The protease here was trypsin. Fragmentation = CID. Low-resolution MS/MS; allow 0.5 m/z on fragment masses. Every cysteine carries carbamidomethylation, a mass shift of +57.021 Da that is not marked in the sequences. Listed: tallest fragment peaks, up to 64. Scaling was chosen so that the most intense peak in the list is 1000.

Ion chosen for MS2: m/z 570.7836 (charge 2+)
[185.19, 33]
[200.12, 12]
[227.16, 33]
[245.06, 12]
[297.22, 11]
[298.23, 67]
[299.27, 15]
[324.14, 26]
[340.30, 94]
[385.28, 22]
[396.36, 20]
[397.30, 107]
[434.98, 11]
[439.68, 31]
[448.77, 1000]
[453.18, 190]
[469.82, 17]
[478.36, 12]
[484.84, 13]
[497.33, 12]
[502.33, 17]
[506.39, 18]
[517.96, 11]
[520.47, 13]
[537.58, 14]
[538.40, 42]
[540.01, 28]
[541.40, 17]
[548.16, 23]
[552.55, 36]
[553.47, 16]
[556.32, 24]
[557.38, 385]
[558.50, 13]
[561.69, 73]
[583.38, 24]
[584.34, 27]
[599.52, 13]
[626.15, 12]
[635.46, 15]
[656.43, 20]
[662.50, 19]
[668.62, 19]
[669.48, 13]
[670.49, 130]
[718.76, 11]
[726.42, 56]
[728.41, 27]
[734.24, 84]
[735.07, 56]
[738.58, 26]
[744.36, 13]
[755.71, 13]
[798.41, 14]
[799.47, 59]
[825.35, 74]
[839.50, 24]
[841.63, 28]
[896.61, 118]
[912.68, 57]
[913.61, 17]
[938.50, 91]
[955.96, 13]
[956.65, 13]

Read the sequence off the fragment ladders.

The neutral mass calculated from the precursor m/z 570.7836 and charge 2+ is 1139.553 Da.

The y series is read from the C-terminus and starts from water plus a proton (19.018):
y? 185.19: +166.17 = an unread stretch
y? 298.23: +113.04 = L/I
y? 397.30: +99.07 = V
y? 557.38: +160.08 = C(+57.02)
y? 670.49: +113.11 = L/I
y? 799.47: +128.98 = E
y? 896.61: +97.14 = P
Gap between the last y ion and the whole peptide (MH+): 243.95 = tentatively D + E, or F + P, or L/I + M, or M(+15.99) + P, order unknown

Putting the steps together: [243.95 Da]PELCVL[166.17 Da]. This is not a full sequence. L stands for leucine or isoleucine, which have the same mass.

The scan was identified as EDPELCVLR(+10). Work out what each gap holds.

ED accounts for the 243.95 gap (calc. 244.070).
R(+10) accounts for the 166.17 gap (calc. 166.109).
Calculated mass 1139.552 Da; observed 1139.553 Da.

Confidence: confident
Explained peaks: y1 = 185.19 | y2 = 298.23 | y3 = 397.30 | y4 = 557.38 | y5 = 670.49 | y6 = 799.47 | y7 = 896.61 | y7²⁺ = 448.77 | b5 = 584.34 | b2-H2O = 227.16 | b3-H2O = 324.14 | b4-H2O = 453.18 | b6-H2O = 726.42 | b7-H2O = 825.35 | b8-H2O = 938.50 | a5 = 556.32 | y4 M+1 = 558.50